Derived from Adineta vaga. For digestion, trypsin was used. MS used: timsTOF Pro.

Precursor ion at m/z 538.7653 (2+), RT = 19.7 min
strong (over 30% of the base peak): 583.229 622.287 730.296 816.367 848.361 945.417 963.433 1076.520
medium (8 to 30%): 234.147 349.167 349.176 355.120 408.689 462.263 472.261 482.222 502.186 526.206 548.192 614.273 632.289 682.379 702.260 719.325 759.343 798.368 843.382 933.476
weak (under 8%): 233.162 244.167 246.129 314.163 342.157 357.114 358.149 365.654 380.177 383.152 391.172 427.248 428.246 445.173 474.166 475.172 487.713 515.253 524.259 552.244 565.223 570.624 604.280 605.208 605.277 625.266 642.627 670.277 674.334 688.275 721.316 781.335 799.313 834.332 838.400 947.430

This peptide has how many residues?
Residue count: 9.

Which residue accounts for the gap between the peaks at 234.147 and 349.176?
Between the peaks lies a gap of 115.029, matching aspartate (D), for which the residue mass is 115.027.

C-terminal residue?
Lysine [K].

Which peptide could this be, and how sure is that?
IFGHC(cam)LDSK, probability 0.99

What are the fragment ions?
234.147	y2 +SK
349.176	y3 +D
462.263	y4 +L
622.287	y5 +C(cam)
759.343	y6 +H
380.177	y6++
816.367	y7 +G
408.689	y7++
963.433	y8 +F
482.222	y8++
843.382	b7
604.280	y5-H2O
798.368	y7-H2O
945.417	y8-H2O
233.162	a2
1076.520	precursor
342.157	internal FGH
355.120	internal GHC(cam)
502.186	internal FGHC(cam)
526.206	internal HC(cam)LD
Likely interfering peptide: MPESC(cam)PMPK, charge 2, m/z 538.74; its peaks: y2 244.167, b4 445.173, y4 472.261, b5 605.208, y5 632.289, b6 702.260, y6 719.325, y7 848.361